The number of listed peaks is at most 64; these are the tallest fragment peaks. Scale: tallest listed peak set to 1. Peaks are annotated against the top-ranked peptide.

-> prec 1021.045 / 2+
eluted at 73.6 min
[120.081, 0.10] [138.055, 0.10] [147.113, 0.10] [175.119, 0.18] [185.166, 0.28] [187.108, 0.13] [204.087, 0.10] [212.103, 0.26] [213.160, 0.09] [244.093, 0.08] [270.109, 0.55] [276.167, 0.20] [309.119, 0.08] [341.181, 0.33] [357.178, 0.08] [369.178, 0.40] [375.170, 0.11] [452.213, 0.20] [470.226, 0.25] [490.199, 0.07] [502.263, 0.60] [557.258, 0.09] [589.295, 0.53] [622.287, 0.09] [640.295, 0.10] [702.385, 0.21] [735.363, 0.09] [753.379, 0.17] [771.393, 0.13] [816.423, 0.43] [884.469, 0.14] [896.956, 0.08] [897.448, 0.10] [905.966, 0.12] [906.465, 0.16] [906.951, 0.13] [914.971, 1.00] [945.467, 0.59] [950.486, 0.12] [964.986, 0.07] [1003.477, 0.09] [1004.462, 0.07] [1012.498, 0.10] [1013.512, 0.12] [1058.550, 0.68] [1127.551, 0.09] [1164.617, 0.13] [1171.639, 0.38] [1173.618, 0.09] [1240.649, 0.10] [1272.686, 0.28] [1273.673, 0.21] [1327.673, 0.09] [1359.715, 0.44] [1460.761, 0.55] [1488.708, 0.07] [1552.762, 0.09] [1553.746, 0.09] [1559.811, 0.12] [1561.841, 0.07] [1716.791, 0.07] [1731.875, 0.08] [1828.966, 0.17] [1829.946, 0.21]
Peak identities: 175.119 = y1 +R | 276.167 = y2 +T | 502.263 = y4 +PE | 589.295 = y5 +S | 702.385 = y6 +L | 816.423 = y7 +N | 945.467 = y8 +E | 1058.550 = y9 +L | 1171.639 = y10 +L | 1272.686 = y11 +T | 1359.715 = y12 +S | 1460.761 = y13 +T | 1731.875 = y16 +GDV | 914.971 = y17²⁺ +P | 213.160 = b2 +LV | 905.966 = y17-H2O²⁺ | 906.465 = y17-NH3²⁺ | 185.166 = a2 | 244.093 = int EN | 270.109 = int PGD | 357.178 = int LEN | 369.178 = int VPGD | 470.226 = int PGDVT | 557.258 = int PGDVTS
Suggested sequence: LVPGDVTSTLLENLSPETR
Probability correct: 99%
Modifications: none
Matched intensity: 63%
Bond coverage: 14 of 18
Protein match: Collagen alpha-1(XII) chain (col12a1b, A0A8M6YUY1)
Observed mass: 2040.075 Da

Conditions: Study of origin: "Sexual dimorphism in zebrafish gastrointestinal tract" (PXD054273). The sample under study is from Danio rerio. Sample details: material: gastrointestinal tract. Cleavage enzyme: trypsin. Tandem mass spectra were obtained on Q Exactive HF by means of HCD fragmentation.